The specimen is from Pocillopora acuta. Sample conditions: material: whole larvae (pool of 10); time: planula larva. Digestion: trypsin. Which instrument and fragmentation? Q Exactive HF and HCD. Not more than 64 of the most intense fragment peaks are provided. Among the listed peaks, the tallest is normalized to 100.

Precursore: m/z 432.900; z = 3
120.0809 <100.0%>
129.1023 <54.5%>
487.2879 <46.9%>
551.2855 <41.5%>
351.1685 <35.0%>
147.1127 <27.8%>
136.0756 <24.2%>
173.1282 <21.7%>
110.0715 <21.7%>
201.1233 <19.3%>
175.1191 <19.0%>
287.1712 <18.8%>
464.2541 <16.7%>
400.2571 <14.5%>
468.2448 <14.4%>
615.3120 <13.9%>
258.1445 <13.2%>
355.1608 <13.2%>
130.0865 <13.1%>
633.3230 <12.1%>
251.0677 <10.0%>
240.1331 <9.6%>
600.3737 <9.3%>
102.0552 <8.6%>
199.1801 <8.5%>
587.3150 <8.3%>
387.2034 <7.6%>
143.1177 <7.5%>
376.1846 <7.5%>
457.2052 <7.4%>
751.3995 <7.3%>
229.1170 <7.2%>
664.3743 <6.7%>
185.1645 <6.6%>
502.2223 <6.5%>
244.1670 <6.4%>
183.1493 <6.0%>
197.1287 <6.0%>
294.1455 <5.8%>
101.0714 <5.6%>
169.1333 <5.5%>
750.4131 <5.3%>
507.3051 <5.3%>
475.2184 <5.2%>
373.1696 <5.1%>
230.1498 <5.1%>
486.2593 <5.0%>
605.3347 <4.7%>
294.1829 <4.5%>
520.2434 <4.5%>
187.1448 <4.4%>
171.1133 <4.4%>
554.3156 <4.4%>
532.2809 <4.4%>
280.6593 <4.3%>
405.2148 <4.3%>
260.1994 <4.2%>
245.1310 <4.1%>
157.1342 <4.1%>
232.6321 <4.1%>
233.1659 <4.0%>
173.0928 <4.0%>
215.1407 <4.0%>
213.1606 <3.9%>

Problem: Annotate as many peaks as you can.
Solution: 147.1127: y1+; 294.1455: y2+; 351.1685: y3+; 464.2541: y4+; 232.6321: y4++; 551.2855: y5+; 664.3743: y6+; 258.1445: b2+; 373.1696: b3+; 486.2593: b4+; 633.3230: b5+; 129.1023: y1-H2O+; 130.0865: y1-NH3+; 287.1712: y3-CH4SO+; 400.2571: y4-CH4SO+; 487.2879: y5-CH4SO+; 600.3737: y6-CH4SO+; 240.1331: b2-H2O+; 355.1608: b3-H2O+; 468.2448: b4-H2O+; 615.3120: b5-H2O+; 102.0552: a1+; 230.1498: a2+; 143.1177: internal-LG-CO; 171.1133: internal-LG; 173.1282: internal-LS-CO; 201.1233: internal-LS; 229.1170: internal-DL; 376.1846: internal-DLF; 120.0809: immonium F

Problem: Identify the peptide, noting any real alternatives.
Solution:
* EKDLFLSLGM[+15.9949]K, probability 99%

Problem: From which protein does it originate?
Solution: acyl-CoA oxidase (pdam_00021145, A0A3M6T4C8, Pocillopora damicornis), residues 611 to 621 (shared; other genes: 2).

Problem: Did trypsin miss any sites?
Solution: Missed cleavages: 1; C-terminal to K2.